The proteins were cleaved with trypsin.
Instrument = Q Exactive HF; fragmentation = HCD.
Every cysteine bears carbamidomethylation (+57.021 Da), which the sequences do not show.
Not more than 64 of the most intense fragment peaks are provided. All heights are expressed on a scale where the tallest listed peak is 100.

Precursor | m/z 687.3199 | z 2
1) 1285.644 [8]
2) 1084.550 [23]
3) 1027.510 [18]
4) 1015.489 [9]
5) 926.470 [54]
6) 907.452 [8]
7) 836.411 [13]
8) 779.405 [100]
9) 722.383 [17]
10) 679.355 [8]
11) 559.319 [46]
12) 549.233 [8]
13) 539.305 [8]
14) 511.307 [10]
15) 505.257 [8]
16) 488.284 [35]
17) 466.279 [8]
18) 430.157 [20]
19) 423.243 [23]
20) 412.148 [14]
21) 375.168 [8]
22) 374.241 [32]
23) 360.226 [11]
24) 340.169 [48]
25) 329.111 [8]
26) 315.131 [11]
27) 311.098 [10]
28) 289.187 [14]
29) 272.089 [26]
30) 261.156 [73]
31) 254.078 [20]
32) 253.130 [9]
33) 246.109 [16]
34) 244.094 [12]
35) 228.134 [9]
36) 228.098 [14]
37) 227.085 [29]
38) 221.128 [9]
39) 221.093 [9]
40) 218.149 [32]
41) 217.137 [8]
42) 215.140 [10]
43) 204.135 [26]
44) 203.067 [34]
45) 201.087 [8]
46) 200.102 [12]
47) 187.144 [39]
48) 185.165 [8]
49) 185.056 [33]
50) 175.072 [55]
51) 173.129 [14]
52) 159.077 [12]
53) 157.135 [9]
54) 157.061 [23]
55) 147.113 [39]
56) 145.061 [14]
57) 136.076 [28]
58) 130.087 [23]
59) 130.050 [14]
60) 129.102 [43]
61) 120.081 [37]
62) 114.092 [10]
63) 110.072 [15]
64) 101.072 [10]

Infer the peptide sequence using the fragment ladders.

Precursor m/z = 687.3199, charge = 2+, neutral mass = 1372.625 Da.

In the y series, reading runs from the C-terminus and begins at water plus a proton (19.018):
y1 147.113: +128.095 = K
y2 204.135: +57.022 = G
y3 261.156: +57.021 = G
y4 374.241: +113.085 = L/I
y5 488.284: +114.043 = N
y6 559.319: +71.035 = A
y7 722.383: +163.064 = Y
y8 779.405: +57.022 = G
y9 926.470: +147.065 = F
y10 1027.510: +101.040 = T
y11 1084.550: +57.040 = G
Spacing between the final y ion and MH+: 289.08 = a gap, perhaps C(+57.02) + E

That gives <gap 289.08>GTFGYANLGGK; these steps do not settle the rest. I and L are not distinguished.

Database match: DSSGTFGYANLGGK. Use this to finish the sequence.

289.08 = DSS (calculated 289.091)
Its calculated mass is 1372.626 Da, and the precursor gives 1372.625.

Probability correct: 99%
Ion assignments: immonium F (120.081); y1-H2O (129.102); y1-NH3 (130.087); immonium Y (136.076); int(SG) (145.061); y1 (147.113); int(GT) (159.077); a2 (175.072); b2-H2O (185.056); b2 (203.067); y2 (204.135); int(GY) (221.093); int(SGT-H2O) (228.098); int(NL) (228.134); int(SGT) (246.109); y3 (261.156); b3-H2O (272.089); b4-H2O (329.111); y4 (374.241); b5-H2O (430.157); y5 (488.284); y10-H2O 2+ (505.257); y6 (559.319); y7 (722.383); y8 (779.405); y9 (926.470); y10 (1027.510); y11 (1084.550)